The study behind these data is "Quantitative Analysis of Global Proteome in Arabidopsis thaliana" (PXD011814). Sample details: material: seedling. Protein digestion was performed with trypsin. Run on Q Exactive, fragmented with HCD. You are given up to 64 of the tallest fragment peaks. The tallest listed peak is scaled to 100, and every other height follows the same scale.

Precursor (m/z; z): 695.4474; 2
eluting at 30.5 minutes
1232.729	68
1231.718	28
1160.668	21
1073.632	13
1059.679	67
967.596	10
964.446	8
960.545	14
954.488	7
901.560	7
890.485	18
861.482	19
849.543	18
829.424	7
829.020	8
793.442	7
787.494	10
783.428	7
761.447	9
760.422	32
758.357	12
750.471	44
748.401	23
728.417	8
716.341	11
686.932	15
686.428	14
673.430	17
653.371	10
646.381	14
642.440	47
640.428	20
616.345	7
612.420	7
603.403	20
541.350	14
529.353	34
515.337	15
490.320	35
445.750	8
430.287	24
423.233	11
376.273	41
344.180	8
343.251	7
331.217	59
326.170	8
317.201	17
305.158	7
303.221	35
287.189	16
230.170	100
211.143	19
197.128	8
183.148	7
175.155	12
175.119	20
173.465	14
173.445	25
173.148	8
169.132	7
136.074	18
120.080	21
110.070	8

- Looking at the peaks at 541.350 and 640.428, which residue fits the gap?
  The gap amounts to 99.078; the matching residue is valine (V) at residue mass 99.068.

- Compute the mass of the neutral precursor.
  1388.880 Da; that is (m/z − 1.00728) times 2.

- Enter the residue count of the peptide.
  8 amino acid residues.

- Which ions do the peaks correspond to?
  376.27 is y1 +K[+229.1629], 490.32 is y2 +N, 603.40 is y3 +L, 750.47 is y4 +F, 849.54 is y5 +V, 1059.68 is y7 +PL, 331.22 is b1 +[+229.1629]-T, 541.35 is b3 +PL, 640.43 is b4 +V, 787.49 is b5 +F, 303.22 is a1, 686.93 is p-NH3^2, 120.08 is imm. F, 230.17 is tag ion

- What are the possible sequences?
  [+229.1629]-TPLVFLNK[+229.1629]
Certainty: confident, 99%
Runners-up: none

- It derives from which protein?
  Bifunctional L-3-cyanoalanine synthase/cysteine synthase C1, mitochondrial (CYSC1, Q9S757), residues 60 to 67; number of other genes with the same peptide: 1.

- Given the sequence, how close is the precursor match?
  The deviation from the calculated m/z of 695.4471 is +0.4 ppm.

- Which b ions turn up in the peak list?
  b1, b3, b4 and b5.

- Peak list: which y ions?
  y1, y2, y3, y4, y5 and y7.